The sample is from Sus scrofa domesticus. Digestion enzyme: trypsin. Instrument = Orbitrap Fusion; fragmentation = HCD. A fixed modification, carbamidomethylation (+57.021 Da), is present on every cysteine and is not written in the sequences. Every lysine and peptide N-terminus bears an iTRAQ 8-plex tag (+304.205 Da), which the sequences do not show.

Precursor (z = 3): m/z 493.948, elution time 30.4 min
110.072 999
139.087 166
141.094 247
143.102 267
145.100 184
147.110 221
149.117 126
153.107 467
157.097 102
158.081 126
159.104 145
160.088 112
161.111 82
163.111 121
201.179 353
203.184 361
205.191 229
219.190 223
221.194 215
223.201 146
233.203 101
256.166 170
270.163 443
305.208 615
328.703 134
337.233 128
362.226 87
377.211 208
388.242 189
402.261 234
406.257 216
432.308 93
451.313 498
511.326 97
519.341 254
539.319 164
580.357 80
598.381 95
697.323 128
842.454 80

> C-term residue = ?
It is lysine (K).

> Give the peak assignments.
451.313: y1
598.381: y2
842.454: y4
402.261: b1
539.319: b2
270.163: b2(2+)
377.211: b4(2+)
511.326: a2
110.072: imm. H
305.208: tag ion

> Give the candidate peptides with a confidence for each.
PHVDEFK - 0.99

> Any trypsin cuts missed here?
Zero missed sites.

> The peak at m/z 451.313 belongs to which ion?
The signal at m/z 451.313 is annotated y1: the last residue (K), charge 1+.

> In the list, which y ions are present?
y1, y2 and y4.